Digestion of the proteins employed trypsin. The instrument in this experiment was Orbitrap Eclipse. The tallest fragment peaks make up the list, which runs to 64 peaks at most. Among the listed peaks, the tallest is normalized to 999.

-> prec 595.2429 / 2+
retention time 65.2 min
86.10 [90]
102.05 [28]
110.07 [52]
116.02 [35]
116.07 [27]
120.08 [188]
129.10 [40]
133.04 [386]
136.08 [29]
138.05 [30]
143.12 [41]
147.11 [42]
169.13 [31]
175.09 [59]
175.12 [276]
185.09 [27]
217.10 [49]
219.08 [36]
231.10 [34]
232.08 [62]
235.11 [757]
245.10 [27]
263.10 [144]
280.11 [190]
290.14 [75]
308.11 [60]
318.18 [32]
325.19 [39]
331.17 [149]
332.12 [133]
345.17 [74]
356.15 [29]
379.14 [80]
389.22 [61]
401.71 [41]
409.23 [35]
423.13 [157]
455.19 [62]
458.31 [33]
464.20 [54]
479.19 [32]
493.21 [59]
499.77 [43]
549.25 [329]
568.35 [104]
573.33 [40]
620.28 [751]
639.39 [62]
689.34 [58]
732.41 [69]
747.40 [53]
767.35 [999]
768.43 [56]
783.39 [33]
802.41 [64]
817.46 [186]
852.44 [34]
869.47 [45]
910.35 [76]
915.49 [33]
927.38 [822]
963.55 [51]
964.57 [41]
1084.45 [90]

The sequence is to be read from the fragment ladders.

The uncharged mass of the precursor at m/z 595.2429 (2+) is 1188.471 Da.

Reading the y ions from the C-terminus, with water plus a proton (19.018) as the start:
y1 175.12: +156.10 = R
y2 290.14: +115.02 = D
y3 389.22: +99.08 = V
y4 549.25: +160.03 = C(+57.02)
y5 620.28: +71.03 = A
y6 767.35: +147.07 = F
y7 927.38: +160.03 = C(+57.02)
Last y ion to whole peptide (MH+): 262.10 = a gap that could be D + F, or M + M

Series: b; read from: N-terminus; start: a proton (1.007):
b2 263.10: +262.09 = a gap that could be D + F, or M + M
b3 423.13: +160.03 = C(+57.02)

That gives [gap 262.09]C(cam)FAC(cam)VDR; these steps do not settle the rest.

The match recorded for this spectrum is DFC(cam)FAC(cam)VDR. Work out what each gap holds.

262.09 = DF (calculated 262.095)
Peptide mass: 1188.469 Da (calculated).

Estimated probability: 99%
Marked peaks: 175.12 -> y1 | 290.14 -> y2 | 389.22 -> y3 | 549.25 -> y4 | 620.28 -> y5 | 767.35 -> y6 | 927.38 -> y7 | 464.20 -> y7++ | 263.10 -> b2 | 423.13 -> b3 | 910.35 -> y7-NH3 | 455.19 -> y7-H2O++ | 245.10 -> b2-H2O | 235.11 -> a2 | 232.08 -> int AC(cam) | 280.11 -> int FC(cam)-CO | 308.11 -> int FC(cam) | 379.14 -> int C(cam)FA | 120.08 -> imm. F | 133.04 -> imm. C(cam)